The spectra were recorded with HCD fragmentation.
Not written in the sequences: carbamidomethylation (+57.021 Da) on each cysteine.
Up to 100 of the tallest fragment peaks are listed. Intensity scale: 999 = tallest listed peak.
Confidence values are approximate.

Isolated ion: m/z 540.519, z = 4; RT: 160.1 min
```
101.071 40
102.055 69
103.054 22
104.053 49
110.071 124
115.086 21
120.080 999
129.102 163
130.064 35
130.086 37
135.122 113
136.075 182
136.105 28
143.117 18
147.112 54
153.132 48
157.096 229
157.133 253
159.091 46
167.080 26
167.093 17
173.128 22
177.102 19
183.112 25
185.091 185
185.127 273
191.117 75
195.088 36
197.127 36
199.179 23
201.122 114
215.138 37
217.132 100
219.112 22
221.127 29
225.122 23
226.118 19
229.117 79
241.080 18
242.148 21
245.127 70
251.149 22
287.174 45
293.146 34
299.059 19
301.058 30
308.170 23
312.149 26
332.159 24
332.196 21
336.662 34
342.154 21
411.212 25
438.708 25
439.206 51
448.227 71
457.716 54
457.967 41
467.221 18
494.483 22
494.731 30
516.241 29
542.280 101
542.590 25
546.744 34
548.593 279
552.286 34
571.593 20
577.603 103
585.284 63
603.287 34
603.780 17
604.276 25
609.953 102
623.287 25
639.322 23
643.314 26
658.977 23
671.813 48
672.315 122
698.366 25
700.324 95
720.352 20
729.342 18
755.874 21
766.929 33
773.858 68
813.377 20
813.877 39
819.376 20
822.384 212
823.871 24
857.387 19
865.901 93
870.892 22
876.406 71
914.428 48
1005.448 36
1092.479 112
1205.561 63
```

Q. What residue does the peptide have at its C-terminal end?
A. The residue is tryptophan (W).

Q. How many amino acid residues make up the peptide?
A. 19 residues long.

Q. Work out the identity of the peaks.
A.
448.227  y3
585.284  y4
293.146  y4++
672.315  y5
336.662  y5++
876.406  y7
438.708  y7++
1005.448  y8
1092.479  y9
546.744  y9++
1205.561  y10
603.287  y10++
671.813  y11++
700.324  y12++
467.221  y12+++
773.858  y13++
516.241  y13+++
822.384  y14++
548.593  y14+++
865.901  y15++
577.603  y15+++
914.428  y16++
609.953  y16+++
457.716  y16++++
658.977  y17+++
494.483  y17++++
185.127  b2
332.196  b3
813.377  y14-H2O++
813.877  y14-NH3++
857.387  y15-NH3++
157.133  a2
720.352  parent+++
157.096  int PS-CO
167.080  int PS-H2O
167.093  int GH-CO
173.128  int LS-CO
183.112  int LS-H2O
185.091  int PS
191.117  int AF-CO
195.088  int GH
201.122  int LS
217.132  int FP-CO
219.112  int AF
245.127  int FP
251.149  int HL
308.170  int GHL
332.159  int FPS
342.154  int FGH
439.206  int PFGH
552.286  int PFGHL
623.287  int PSPFGH
639.322  int PFGHLS
102.055  imm(E)
110.071  imm(H)
120.080  imm(F)
159.091  imm(W)
457.967  y16++++ isotope
494.731  y17++++ isotope

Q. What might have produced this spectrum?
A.
#1 LAFPSPFGHLSEGFSHSRW - high